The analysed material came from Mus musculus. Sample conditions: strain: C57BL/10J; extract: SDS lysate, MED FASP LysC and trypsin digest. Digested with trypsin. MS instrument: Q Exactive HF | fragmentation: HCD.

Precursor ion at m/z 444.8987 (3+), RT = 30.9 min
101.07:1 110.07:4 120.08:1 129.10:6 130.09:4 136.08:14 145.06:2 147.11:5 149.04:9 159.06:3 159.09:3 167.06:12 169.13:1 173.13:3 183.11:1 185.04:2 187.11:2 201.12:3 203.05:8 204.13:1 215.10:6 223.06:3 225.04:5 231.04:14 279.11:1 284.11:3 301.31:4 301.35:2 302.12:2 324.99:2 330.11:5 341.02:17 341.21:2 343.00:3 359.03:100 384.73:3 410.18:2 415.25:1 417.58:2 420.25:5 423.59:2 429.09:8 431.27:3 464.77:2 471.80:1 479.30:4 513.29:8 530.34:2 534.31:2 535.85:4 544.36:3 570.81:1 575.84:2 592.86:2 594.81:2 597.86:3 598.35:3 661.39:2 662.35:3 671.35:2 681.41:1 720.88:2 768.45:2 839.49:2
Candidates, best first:
  SGYWASHLAGRK | 0.99
PTMs: none
Elemental formula: C60H89N19O16
Calculated monoisotopic mass: 1331.6735 Da
Share of listed intensity explained: 20%
Cleavages seen: 8 of 11
Protein match: UDP-glucose:glycoprotein glucosyltransferase 1 (Uggt1, Q6P5E4)
Residues: 1400-1411
Protein's organism: Mus musculus
Peak labels:
- y1, 147.11
- y4, 431.27
- y5, 544.36
- y6, 681.41
- y6(2+), 341.21
- y7, 768.45
- y7(2+), 384.73
- y8, 839.49
- y8(2+), 420.25
- y9(2+), 513.29
- y10(2+), 594.81
- b2, 145.06
- y1-18, 129.10
- y1-17, 130.09
- immonium H, 110.07
- immonium Y, 136.08
- immonium W, 159.09